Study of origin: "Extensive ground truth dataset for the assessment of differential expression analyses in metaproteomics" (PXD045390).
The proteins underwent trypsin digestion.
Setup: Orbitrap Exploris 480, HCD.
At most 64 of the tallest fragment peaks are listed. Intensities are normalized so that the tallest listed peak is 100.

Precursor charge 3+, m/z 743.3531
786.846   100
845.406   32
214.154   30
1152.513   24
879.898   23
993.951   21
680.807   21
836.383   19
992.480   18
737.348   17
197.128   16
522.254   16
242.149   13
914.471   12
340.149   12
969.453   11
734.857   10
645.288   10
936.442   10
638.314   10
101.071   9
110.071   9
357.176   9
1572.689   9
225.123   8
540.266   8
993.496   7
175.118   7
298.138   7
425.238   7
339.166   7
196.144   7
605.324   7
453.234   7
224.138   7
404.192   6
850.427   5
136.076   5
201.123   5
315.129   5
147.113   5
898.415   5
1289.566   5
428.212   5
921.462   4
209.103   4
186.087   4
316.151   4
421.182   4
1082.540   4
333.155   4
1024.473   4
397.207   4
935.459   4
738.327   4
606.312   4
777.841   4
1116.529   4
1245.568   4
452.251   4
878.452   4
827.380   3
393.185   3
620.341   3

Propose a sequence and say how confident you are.
QLDLSVPDAHC(cam)GGC(cam)ISTIER
Confidence: 0.99

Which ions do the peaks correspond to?
mz,ion
101.071,a1+
110.071,Imm-H
175.118,y1+
197.128,int(VP)
201.123,int(LS)
209.103,int(AH)
214.154,a2+
224.138,b2-H2O+
225.123,b2-NH3+
242.149,b2+
298.138,int(DLS-H2O)
316.151,int(DLS)
339.166,b3-H2O+
340.149,b3-NH3+
357.176,b3+
421.182,int(PDAH)
452.251,b4-H2O+
453.234,b4-NH3+
540.266,b5-NH3+
605.324,y5+
645.288,y11++
680.807,y12++
737.348,parent-H2O+++
738.327,y13++
777.841,y14-H2O++
786.846,y14++
827.380,y15-H2O++
836.383,y15++
850.427,b8-H2O+
879.898,y16++
921.462,b9-H2O+
935.459,y8+
936.442,y17++
992.480,y9+
993.951,y18++
1152.513,y10+
1289.566,y11+
1572.689,y14+
Another precursor seems to contribute: GFQAIAAEATEYSK, charge 2, m/z 743.36; its peaks: y1+ 147.113, b3+ 333.155, y3+ 397.207, b4+ 404.192, y8+ 898.415, y9+ 969.453, y10+ 1082.540